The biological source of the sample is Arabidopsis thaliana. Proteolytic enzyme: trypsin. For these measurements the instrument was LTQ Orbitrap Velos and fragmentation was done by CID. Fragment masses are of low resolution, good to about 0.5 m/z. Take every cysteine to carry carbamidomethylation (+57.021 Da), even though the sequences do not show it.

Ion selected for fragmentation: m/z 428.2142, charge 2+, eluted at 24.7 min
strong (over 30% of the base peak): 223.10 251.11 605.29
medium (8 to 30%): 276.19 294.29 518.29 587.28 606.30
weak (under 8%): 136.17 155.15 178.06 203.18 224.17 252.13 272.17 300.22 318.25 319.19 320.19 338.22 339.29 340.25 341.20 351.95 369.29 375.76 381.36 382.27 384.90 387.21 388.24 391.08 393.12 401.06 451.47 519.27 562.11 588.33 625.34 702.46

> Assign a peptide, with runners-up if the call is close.
#1 SYSLETR [confident]

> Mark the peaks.
136.17 is imm. Y; 223.10 is a2; 251.11 is b2; 276.19 is y2; 294.29 is y5-H2O^2; 320.19 is b3-H2O; 338.22 is b3; 387.21 is y3-H2O; 518.29 is y4; 519.27 is y4 13C; 587.28 is y5-H2O; 605.29 is y5; 606.30 is y5 13C

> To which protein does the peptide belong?
(thale cress) hypothetical protein (AT9943_LOCUS7539, A0A7G2EAQ3), residues 5 to 11 (shared; other genes: 4).

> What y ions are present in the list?
y2, y4 and y5.

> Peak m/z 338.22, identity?
m/z 338.22 is due to b3, that is, the first 3 residues (SYS), charge 1+.

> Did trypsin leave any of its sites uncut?
The peptide contains none.